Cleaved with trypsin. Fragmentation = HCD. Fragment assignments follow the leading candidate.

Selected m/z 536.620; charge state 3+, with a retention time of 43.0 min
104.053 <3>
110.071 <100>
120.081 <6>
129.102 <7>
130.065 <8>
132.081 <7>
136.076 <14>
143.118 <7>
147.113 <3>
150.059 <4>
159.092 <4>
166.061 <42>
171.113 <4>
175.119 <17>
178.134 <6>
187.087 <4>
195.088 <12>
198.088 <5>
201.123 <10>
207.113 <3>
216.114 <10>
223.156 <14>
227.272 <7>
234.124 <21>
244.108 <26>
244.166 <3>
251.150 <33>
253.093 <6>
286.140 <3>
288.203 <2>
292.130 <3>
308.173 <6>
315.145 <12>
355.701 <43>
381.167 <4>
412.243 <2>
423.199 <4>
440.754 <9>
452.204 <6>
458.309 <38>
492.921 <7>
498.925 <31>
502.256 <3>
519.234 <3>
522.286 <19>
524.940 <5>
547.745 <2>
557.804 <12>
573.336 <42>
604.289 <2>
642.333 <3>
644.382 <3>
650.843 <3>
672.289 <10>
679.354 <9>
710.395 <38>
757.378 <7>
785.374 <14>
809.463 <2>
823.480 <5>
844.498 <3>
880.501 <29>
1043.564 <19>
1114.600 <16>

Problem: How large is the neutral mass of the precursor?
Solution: M = (m/z − 1.00728) × 3 = 1606.838 Da.

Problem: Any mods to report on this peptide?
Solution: None.

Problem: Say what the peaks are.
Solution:
* 175.119 = y1 +R
* 288.203 = y2 +L
* 458.309 = y4 +GL
* 573.336 = y5 +D
* 710.395 = y6 +H
* 355.701 = y6++
* 823.480 = y7 +I
* 412.243 = y7++
* 880.501 = y8 +G
* 440.754 = y8++
* 1043.564 = y9 +Y
* 522.286 = y9++
* 1114.600 = y10 +A
* 557.804 = y10++
* 650.843 = y11++ +W
* 679.354 = y12++ +G
* 498.925 = y13+++ +H
* 251.150 = b2 +IH
* 308.173 = b3 +G
* 785.374 = b7
* 604.289 = b11++
* 642.333 = y11-NH3++
* 223.156 = a2
* 757.378 = a7
* 143.118 = internal GI-CO
* 171.113 = internal GI
* 195.088 = internal HG
* 216.114 = internal GW-CO
* 244.108 = internal GW
* 253.093 = internal HD
* 286.140 = internal DGL
* 292.130 = internal AYG
* 315.145 = internal GWA
* 381.167 = internal HGW
* 423.199 = internal GIHD
* 452.204 = internal HGWA
* 110.071 = H immonium
* 136.076 = Y immonium
* 159.092 = W immonium

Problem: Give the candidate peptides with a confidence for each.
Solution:
  IHGWAYGIHDGLLR [almost certain]